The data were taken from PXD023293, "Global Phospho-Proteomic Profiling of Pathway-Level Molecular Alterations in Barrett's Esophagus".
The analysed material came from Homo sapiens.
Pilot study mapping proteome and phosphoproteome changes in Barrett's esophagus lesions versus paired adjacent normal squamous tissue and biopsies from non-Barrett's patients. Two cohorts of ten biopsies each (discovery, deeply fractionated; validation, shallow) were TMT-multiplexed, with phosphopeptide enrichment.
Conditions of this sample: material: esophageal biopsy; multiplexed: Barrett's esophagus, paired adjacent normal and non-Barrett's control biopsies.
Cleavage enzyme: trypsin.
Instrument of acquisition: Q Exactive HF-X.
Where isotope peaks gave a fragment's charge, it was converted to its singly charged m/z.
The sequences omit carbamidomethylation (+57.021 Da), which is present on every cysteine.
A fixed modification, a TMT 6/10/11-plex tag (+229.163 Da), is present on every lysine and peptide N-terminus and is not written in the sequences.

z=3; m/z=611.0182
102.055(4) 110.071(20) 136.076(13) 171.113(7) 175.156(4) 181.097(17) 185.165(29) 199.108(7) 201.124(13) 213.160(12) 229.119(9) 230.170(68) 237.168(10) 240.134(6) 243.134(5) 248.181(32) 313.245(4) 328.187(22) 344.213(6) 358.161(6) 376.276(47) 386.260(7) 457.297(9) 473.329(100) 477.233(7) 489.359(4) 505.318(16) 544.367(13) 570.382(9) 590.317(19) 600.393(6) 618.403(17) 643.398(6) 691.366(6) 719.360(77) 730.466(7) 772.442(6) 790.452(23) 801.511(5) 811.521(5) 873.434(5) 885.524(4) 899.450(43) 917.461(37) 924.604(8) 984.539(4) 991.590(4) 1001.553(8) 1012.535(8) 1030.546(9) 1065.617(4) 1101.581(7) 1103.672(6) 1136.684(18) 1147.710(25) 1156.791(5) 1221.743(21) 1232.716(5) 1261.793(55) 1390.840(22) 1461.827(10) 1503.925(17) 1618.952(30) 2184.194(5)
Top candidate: CSLEPTLAVSAPK
ID confidence: 99%
Mods: only the fixed ones
Formula: C75[13C]8H141N17[15N]2O24S
Calculated mass: 1830.0327 Da
Cleavages seen: 9 of 12
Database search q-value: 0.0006
Protein match: Envoplakin (EVPL, Q92817)
Residues: 830-842
Measured neutral mass: 1830.033 Da
Order not fixed by the main ion series: C1-S2, P5-T6, V9-S10
Ion assignments: {"y(1)": 376.28, "y(2)": 473.33, "y(2)++": 237.17, "y(3)": 544.37, "y(5)": 730.47, "y(6)": 801.51, "b(2)": 477.23, "b(3)": 590.32, "b(4)": 719.36, "b(6)": 917.46, "b(7)": 1030.55, "b(8)": 1101.58, "b(6)-H2O": 899.45, "b(7)-H2O": 1012.54, "a(4)": 691.37, "E immonium": 102.06, "intact tag": 230.17}